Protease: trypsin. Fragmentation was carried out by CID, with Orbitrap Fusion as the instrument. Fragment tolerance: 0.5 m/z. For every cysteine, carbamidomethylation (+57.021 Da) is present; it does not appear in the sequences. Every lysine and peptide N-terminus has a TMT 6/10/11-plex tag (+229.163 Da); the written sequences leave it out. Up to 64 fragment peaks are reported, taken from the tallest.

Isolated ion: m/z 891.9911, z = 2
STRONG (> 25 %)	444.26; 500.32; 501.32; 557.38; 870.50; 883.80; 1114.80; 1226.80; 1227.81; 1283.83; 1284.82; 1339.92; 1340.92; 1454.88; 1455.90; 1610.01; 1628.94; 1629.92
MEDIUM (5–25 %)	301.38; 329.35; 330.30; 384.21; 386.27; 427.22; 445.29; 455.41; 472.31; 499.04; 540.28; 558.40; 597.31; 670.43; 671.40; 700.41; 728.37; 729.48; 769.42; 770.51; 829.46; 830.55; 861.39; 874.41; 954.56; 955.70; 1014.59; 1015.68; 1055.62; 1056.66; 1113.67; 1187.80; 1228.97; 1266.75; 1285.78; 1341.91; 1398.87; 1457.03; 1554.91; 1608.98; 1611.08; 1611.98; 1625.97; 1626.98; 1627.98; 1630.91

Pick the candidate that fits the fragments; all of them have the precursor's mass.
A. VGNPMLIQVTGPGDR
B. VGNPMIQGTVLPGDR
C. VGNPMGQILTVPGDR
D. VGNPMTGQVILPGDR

Best fit: D

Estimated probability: 99%
Assignments: 301.38 [a1], 329.35 [b1], 386.27 [b2], 427.22 [y4-NH3], 444.26 [y4], 445.29 [y4 isotope], 472.31 [a3], 500.32 [b3], 501.32 [b3 isotope], 540.28 [y5-NH3], 557.38 [y5], 558.40 [y5 isotope], 597.31 [b4], 670.43 [y6], 700.41 [a5], 728.37 [b5], 769.42 [y7], 829.46 [b6], 830.55 [b6 isotope], 954.56 [y9], 1014.59 [b8], 1055.62 [y10], 1113.67 [b9], 1226.80 [b10], 1266.75 [y12-NH3], 1283.83 [y12], 1339.92 [b11], 1454.88 [y14], 1608.98 [b14]